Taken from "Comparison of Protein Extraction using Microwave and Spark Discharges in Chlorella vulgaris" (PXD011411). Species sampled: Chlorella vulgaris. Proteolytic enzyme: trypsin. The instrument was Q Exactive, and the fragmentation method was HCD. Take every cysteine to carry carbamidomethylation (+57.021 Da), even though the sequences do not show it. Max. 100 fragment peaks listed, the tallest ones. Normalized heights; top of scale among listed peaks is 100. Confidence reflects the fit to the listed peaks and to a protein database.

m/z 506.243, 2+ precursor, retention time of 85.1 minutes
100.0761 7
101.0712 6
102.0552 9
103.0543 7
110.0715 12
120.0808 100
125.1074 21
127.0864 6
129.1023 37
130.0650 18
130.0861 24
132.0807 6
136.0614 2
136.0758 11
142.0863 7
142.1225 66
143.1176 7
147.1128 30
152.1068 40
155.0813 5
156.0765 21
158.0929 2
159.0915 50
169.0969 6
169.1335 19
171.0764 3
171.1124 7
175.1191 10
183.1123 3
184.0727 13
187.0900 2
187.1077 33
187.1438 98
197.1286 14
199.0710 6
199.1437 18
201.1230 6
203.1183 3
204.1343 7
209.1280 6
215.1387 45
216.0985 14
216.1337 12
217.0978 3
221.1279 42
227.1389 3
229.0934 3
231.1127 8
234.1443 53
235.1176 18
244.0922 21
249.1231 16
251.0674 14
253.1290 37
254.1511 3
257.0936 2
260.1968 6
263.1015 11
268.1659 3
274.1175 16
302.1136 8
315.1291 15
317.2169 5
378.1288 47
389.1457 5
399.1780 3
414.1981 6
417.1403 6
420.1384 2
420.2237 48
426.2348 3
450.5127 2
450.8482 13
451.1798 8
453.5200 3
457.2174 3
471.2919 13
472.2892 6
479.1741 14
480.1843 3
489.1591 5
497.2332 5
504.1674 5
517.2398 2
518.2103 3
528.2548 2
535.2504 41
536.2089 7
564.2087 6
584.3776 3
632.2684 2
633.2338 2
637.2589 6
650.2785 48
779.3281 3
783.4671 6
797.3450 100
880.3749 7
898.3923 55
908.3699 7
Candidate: LTFDDWSK (99%)
Molecular formula: C47H66N10O15
Share of listed intensity explained: 60%
Bond coverage: 7 of 7
Measured neutral mass: 1010.471 Da
Residues the ladder does not order: none
Fragment ions:
120.0808 immonium F
129.1023 y1-H2O
130.0861 y1-NH3
147.1128 y1
159.0915 immonium W
187.1438 a2
197.1286 b2-H2O
215.1387 b2
216.1337 y2-H2O
221.1279 int(TF-CO)
231.1127 int(TF-H2O)
234.1443 y2
249.1231 int(TF)
263.1015 int(FD)
274.1175 int(WS)
302.1136 int(DW)
378.1288 int(FDD)
389.1457 int(DWS)
399.1780 y6 2+
417.1403 int(DDW)
420.2237 y3
479.1741 int(TFDD)
497.2332 precursor-H2O 2+
517.2398 y4-H2O
535.2504 y4
564.2087 int(FDDW)
632.2684 y5-H2O
650.2785 y5
779.3281 y6-H2O
797.3450 y6
880.3749 y7-H2O
898.3923 y7